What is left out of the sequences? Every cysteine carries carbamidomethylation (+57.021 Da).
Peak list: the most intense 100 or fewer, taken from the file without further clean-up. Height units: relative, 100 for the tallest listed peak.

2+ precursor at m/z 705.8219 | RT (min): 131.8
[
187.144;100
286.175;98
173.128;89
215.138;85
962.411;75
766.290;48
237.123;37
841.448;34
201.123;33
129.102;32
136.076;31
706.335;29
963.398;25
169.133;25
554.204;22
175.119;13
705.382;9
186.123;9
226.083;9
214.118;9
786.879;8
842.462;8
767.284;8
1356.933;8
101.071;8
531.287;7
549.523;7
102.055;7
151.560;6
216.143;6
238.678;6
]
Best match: TIAYPVPDSCCK (probable, 90%)
Modified residues: only the fixed ones
Monoisotopic mass: 1409.6319 Da
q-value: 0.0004
Measured neutral mass: 1409.629 Da
Ions assigned: y4 (554.204); y6 (766.290); y8 (962.411); b2 (215.138); b3 (286.175); y1-18 (129.102); a2 (187.144); immonium Y (136.076); b2 M+1 (216.143)

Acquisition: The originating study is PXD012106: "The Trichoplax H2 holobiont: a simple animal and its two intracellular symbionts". The sample material stems from Trichoplax sp. H2. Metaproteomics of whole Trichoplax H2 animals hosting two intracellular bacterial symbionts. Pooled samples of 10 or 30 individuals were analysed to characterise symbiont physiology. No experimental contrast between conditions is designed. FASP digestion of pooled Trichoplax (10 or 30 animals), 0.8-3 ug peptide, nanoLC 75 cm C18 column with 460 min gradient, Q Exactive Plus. Experimental condition: material: whole animals. Digested with trypsin. Acquired with HCD fragmentation.